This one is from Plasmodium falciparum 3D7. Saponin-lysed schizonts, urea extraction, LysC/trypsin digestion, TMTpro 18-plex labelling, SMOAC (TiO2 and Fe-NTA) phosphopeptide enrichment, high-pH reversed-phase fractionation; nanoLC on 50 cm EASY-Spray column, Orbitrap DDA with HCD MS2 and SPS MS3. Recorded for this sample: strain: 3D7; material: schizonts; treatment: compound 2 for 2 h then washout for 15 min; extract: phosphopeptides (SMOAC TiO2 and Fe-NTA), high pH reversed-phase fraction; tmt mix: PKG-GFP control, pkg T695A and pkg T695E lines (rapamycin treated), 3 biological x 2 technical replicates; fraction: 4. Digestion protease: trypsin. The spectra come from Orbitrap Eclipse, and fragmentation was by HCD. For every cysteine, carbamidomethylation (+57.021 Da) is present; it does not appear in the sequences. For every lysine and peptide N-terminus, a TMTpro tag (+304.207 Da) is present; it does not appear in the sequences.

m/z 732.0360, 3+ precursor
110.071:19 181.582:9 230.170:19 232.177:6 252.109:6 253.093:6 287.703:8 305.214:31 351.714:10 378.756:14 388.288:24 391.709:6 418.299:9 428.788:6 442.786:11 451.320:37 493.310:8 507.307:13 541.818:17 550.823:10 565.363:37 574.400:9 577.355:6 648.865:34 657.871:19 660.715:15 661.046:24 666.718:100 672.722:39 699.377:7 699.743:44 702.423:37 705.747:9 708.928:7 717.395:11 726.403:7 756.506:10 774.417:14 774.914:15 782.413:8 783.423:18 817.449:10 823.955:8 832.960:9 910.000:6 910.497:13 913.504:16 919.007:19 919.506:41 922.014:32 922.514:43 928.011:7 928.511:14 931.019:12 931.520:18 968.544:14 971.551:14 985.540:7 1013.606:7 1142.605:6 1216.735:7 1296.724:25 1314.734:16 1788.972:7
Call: IRLS(+79.97)QES(+79.97)VDHNK, 0.99
Formula: C75[13C]14H152N22[15N]4O33P2
Calculated mass: 2193.0841 Da
Precursor error: +0.9 ppm
Explained intensity: 25%
Backbone bonds with an ion: 6 of 11
From protein: Actin-related protein, putative (PF3D7_0719300, Q8IBQ9)
Precursor neutral mass: 2193.086 Da
Order not fixed by the main ion series: L3-V8
Assigned peaks: imm H at 110.071, b2++ at 287.703, tag ion at 305.214, y3++ at 351.714, b4-H3PO4++ at 378.756, b1 at 418.299, b5-H3PO4++ at 442.786, y1 at 451.320, b6-H3PO4++ at 507.307, y2 at 565.363, b2 at 574.400, p-H3PO4+++ at 699.377, y3 at 702.423, b4-H3PO4 at 756.506, y4 at 817.449, y6-H3PO4 at 985.540, b6-H3PO4 at 1013.606